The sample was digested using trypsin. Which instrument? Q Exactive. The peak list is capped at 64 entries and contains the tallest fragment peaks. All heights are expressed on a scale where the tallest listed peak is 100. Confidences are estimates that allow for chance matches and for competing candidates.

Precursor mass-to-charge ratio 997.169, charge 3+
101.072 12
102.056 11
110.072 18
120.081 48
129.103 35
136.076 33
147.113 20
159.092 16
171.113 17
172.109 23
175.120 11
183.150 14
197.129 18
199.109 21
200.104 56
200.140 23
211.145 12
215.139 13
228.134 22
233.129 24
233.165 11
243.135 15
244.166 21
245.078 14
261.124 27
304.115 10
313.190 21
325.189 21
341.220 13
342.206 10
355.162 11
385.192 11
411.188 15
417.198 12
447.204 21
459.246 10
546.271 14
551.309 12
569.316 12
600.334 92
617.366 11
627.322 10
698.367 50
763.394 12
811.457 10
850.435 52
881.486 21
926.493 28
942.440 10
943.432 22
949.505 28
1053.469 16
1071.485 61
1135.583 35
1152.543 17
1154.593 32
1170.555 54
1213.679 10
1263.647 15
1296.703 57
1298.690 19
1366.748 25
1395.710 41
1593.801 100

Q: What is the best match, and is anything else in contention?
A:
1. QVILDEEDEVIIPTPYWVSYPEQVK, probability 0.99

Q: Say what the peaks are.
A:
147.113,y1
600.334,y5
763.394,y6
850.435,y7
949.505,y8
1135.583,y9
1395.710,y11
1593.801,y13
228.134,b2
341.220,b3
698.367,b6
942.440,b8
1071.485,b9
1170.555,b10
129.103,y1-H2O
417.198,y7-NH3^2
1053.469,b9-H2O
1152.543,b10-H2O
101.072,a1
200.140,a2
171.113,int(PT-CO)
183.150,int(IP-CO)
199.109,int(PT)
211.145,int(IP)
233.129,int(PY-CO)
245.078,int(DE)
261.124,int(PY)
342.206,int(ILD)
355.162,int(PEQ)
447.204,int(PYW)
546.271,int(PYWV)
102.056,immonium E
136.076,immonium Y
159.092,immonium W

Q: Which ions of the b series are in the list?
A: b2, b3, b6, b8, b9 and b10.